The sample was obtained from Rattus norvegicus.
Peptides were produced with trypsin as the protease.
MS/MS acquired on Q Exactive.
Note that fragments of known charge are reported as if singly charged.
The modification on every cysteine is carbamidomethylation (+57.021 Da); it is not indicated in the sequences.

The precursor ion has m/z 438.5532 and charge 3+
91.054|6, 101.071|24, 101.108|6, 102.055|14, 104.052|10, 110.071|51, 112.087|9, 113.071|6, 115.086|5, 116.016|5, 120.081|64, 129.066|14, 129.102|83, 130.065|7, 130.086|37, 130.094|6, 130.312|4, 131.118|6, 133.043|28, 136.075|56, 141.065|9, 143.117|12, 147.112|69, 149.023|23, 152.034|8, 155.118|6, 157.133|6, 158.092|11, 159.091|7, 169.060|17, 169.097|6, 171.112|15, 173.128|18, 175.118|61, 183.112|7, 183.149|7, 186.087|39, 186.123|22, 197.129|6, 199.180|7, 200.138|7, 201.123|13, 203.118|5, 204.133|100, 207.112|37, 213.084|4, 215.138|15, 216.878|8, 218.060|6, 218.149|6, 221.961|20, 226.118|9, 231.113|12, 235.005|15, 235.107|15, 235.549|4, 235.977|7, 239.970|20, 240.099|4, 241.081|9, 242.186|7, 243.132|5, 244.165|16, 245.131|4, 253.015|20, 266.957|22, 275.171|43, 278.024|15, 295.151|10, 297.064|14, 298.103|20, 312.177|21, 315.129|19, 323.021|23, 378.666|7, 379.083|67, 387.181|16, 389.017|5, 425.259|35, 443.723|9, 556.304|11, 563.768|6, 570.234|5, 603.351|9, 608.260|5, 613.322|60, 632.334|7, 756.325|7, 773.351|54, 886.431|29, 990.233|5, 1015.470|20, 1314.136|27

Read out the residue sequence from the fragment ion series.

The neutral mass of the precursor (m/z 438.5532, 3+) is 1312.638 Da.

y series, C-terminal end first, starting from the mass of water plus a proton (19.018):
y1 175.118: +156.100 = R
y2 312.177: +137.059 = H
y3 425.259: +113.082 = L/I
y4 556.304: +131.045 = M
y5 613.322: +57.018 = G
y6 773.351: +160.029 = C(+57.02)
y7 886.431: +113.080 = L/I
y8 1015.470: +129.039 = E
What remains between the final y ion and the whole peptide (MH+)? 298.18 = an open gap

That gives <gap 298.18>ELCGMLHR; these steps do not settle the rest. Read L as L or I.

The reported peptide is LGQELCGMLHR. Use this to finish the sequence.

LGQ weighs 298.164, for the gap of 298.18.
Peptide mass: 1312.638 Da (calculated).

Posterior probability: 0.99
Annotation: imm. Q (101.071) | imm. E (102.055) | imm. M (104.052) | imm. H (110.071) | imm. R-NH3 (112.087) | imm. C(cam) (133.043) | a2 (143.117) | y1-NH3 (158.092) | b2 (171.112) | y1 (175.118) | y2-NH3 (295.151) | y2 (312.177) | GQE internal (315.129) | y6-NH3 2+ (378.666) | y6 2+ (387.181) | y3 (425.259) | y7 2+ (443.723) | y4 (556.304) | y5 (613.322) | y6-NH3 (756.325) | y6 (773.351) | y7 (886.431) | y8 (1015.470)